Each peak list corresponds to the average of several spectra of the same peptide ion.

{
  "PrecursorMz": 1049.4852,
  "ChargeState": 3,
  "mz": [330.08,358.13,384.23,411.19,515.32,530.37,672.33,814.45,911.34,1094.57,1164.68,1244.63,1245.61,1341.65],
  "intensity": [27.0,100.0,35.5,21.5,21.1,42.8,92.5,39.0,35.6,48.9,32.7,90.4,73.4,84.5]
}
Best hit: WGNPPPVENGSASNLSTPPPNGASSSDQPER (60%)
Peak labels: y12 (1244.63), y13 (1341.65), b3 (358.13), y3-NH3 (384.23), a3 (330.08), y12 isotope (1245.61)

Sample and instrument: The sample was sourced from Zea mays. Fragmentation | HCD. Fragment tolerance: 0.5 m/z.